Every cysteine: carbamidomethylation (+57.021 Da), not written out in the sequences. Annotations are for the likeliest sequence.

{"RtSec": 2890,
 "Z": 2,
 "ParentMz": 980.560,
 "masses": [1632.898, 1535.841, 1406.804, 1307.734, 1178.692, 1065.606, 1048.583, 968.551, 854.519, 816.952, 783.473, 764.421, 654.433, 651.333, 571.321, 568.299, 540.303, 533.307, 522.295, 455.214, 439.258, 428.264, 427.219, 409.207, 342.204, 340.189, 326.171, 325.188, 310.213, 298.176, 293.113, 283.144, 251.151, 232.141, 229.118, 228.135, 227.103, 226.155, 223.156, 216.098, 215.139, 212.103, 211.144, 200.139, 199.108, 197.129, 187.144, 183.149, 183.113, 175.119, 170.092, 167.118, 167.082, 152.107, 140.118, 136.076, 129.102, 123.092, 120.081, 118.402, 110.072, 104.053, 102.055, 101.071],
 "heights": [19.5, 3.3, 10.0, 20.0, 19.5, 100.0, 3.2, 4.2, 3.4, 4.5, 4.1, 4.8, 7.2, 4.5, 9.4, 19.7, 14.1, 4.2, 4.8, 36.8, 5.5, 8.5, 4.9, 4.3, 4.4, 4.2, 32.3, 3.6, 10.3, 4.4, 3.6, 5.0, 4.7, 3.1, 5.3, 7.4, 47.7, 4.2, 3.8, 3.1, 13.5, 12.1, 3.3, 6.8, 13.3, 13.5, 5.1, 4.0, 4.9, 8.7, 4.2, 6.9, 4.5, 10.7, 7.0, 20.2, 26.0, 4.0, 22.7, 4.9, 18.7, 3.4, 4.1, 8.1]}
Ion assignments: 175.119 y1+ +R, 428.264 y3+ +GK[Crotonyl], 654.433 y5+ +LL, 783.473 y6+ +E, 968.551 y8+ +NA, 1065.606 y9+ +P, 533.307 y9++, 1178.692 y10+ +L, 1307.734 y11+ +E, 1406.804 y12+ +V, 1535.841 y13+ +E, 1632.898 y14+ +P, 816.952 y14++, 215.139 b2+ +LT, 1048.583 y9-NH3+, 197.129 b2-H2O+, 310.213 b3-H2O+, 764.421 b7-H2O+, 187.144 a2+, 325.188 int LPN, 326.171 int PEV, 340.189 int IPE, 342.204 int VEL, 439.258 int IPEV, 455.214 int PEVE, 568.299 int PEVEL, 102.055 Imm-E
Candidate sequences:
1) LTIPEVELPNAELLGK[Crotonyl]R (prob. 0.99)
Modified residues: crotonylation on K16
Elemental formula: C89H150N22O27
Monoisotopic mass: 1959.1041 Da
Cleavages seen: 12 of 16
Measured neutral mass: 1959.105 Da

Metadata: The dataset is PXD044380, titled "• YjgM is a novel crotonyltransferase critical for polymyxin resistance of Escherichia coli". Organism(s): Escherichia coli. Sample conditions: material: whole-cell protein; genotype: wild type; extract: crotonyl-lysine peptide enrichment. Digestion was done with trypsin. Spectra were acquired by HCD fragmentation; the instrument was Q Exactive.